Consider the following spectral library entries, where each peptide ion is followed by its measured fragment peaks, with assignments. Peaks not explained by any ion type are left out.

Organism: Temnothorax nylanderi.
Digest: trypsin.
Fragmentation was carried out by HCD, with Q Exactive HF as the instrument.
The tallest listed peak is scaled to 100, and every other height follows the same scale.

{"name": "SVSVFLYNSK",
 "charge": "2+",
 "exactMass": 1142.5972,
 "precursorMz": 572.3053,
 "data": [[120.081, 13, "imm. F"], [129.103, 7, "y1-H2O"], [130.086, 3, "y1-NH3"], [136.076, 5, "imm. Y"], [147.113, 4, "y1"], [159.113, 100, "a2"], [187.108, 31, "b2"], [233.166, 5, "int FL-CO"], [234.145, 5, "y2"], [247.144, 2, "int VF"], [256.130, 18, "b3-H2O"], [261.160, 4, "int FL"], [274.139, 7, "b3"], [278.114, 3, "int YN"], [331.162, 4, "y3-NH3"], [334.178, 11, "int SVF"], [348.188, 11, "y3"], [355.199, 3, "b4-H2O"], [365.148, 2, "int YNS"], [447.262, 5, "int SVFL"], [494.227, 4, "y4-NH3"], [511.252, 16, "y4"], [624.335, 11, "y5"], [754.384, 2, "y6-NH3"], [771.405, 20, "y6"], [870.474, 4, "y7"], [957.504, 15, "y8"]]}
Estimated confidence: high, 99%

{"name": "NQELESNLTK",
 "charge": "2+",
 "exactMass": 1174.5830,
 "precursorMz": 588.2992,
 "data": [[129.103, 49, "y1-H2O"], [147.114, 53, "y1"], [226.083, 74, "b2-NH3"], [243.108, 87, "b2"], [248.162, 61, "y2"], [355.125, 24, "b3-NH3"], [562.319, 74, "y5"], [673.357, 34, "y6-H2O"], [691.359, 98, "y6"], [804.450, 100, "y7"], [915.478, 21, "y8-H2O"], [933.488, 66, "y8"]]}
Estimated confidence: high, 99%

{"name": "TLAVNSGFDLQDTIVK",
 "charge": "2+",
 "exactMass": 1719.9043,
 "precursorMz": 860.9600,
 "data": [[171.112, 25, "int AV"], [187.144, 87, "a2"], [215.139, 100, "b2"], [246.181, 19, "y2"], [259.106, 14, "int NSG"], [286.176, 89, "b3"], [385.245, 12, "b4"], [816.488, 20, "y7"], [931.518, 24, "y8"], [1078.593, 15, "y9"], [1135.605, 23, "y10"], [1222.646, 40, "y11"], [1336.672, 47, "y12"], [1435.751, 14, "y13"]]}
Estimated confidence: high, 99%

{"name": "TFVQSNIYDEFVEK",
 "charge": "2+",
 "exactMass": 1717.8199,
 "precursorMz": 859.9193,
 "data": [[200.141, 5, "int VQ-CO"], [202.083, 7, "int SN"], [221.129, 100, "a2"], [228.136, 16, "int VQ"], [249.124, 84, "b2"], [258.146, 15, "y2-H2O"], [276.154, 9, "y2"], [279.101, 5, "int YD"], [315.168, 7, "int VQS"], [348.193, 11, "b3"], [375.224, 15, "y3"], [392.144, 6, "int DEF"], [408.141, 7, "int YDE"], [522.292, 9, "y4"], [651.340, 13, "y5"], [766.363, 16, "y6"], [929.428, 31, "y7"], [1042.513, 9, "y8"], [1243.596, 23, "y10"], [1354.626, 10, "y11-NH3"], [1371.663, 8, "y11"]]}
Estimated confidence: high, 99%